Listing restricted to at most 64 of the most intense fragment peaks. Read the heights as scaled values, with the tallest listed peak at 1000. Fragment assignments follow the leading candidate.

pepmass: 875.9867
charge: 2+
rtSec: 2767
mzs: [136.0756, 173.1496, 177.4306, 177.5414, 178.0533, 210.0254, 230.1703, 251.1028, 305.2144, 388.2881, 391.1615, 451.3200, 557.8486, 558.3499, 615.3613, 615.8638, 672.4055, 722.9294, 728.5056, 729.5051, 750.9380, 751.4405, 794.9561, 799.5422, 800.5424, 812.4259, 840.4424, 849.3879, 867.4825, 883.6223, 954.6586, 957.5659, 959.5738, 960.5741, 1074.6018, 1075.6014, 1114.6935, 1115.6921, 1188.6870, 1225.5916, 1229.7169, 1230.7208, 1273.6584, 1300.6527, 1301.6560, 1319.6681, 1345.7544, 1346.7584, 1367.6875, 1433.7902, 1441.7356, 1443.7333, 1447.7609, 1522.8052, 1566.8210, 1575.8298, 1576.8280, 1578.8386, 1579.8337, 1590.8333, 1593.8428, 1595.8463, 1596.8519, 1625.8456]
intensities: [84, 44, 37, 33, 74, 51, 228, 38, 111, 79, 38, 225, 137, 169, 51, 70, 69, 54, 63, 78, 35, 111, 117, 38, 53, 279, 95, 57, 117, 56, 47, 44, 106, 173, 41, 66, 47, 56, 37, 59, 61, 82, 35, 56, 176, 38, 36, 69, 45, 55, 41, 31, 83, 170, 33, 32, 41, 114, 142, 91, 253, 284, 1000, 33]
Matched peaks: 451.32 is y1+ +K[TMTpro]; 883.62 is y2+ +K[TMTpro]; 954.66 is y3+ +A; 1114.69 is y4+ +C[Carbamidomethyl]; 1229.72 is y5+ +D; 615.36 is y5++; 750.94 is y8++ +GTL; 251.10 is b2+ +YS; 1300.65 is b9+; 391.16 is b4-H2O+; 136.08 is immonium Y; 305.21 is intact tag; 615.86 is y5++ 13C; 1115.69 is y4+ 13C; 1230.72 is y5+ 13C
Possible peptides:
#1 YSGTLDC[Carbamidomethyl]AK[TMTpro]K[TMTpro]	0.90
Mods: carbamidomethylation on C7, a TMTpro tag on K9 and a TMTpro tag on K10
Theoretical neutral mass: 1749.9581 Da
Precursor mass error: +0.5 ppm
Share of listed intensity explained: 17%
Cleavages seen: 6 of 9
From protein: Mitochondrial carnitine/acylcarnitine carrier protein (Slc25a20, Q9Z2Z6)
Protein positions: 149-158
Taxon: Mus musculus
Precursor neutral mass: 1749.959 Da
Residues the ladder does not order: Y1-S2, G3-L5

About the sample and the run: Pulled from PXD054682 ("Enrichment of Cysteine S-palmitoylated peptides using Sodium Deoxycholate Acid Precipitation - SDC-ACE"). Species in the dataset: Acyrthosiphon pisum and Mus musculus. Proteins were cut into peptides with trypsin. Fragmentation used: HCD.